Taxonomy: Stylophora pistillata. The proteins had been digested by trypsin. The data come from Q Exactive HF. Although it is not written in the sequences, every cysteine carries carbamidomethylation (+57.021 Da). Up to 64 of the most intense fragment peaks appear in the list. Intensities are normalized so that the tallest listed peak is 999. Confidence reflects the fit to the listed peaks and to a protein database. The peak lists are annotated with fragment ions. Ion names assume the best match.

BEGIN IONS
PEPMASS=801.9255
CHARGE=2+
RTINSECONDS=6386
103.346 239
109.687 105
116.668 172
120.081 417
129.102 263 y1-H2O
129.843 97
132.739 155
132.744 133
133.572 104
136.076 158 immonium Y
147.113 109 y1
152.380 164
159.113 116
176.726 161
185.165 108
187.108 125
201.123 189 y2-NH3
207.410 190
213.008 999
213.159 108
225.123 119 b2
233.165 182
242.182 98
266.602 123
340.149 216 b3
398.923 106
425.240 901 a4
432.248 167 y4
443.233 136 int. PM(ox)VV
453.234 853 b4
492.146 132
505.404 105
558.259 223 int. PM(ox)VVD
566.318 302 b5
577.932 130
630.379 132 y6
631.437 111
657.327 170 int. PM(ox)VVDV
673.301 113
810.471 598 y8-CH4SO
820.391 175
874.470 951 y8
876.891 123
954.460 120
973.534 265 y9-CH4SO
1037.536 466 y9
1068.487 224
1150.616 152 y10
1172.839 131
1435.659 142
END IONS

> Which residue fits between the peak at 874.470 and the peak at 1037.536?
Delta = 163.066; match: tyrosine (Y) (residue mass 163.063).

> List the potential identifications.
(pyro)-QLDILYPM(ox)VVDVAK, confident

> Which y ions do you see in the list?
y1, y4, y6, y8, y9 and y10.

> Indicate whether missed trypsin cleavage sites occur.
No.

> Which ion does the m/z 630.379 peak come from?
The ion y6 gives the peak at m/z 630.379; it corresponds to the last 6 residues (VVDVAK), charge 1+.

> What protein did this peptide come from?
Uncharacterized protein (AWC38_SpisGene3395, A0A2B4STM0), residues 407 to 420.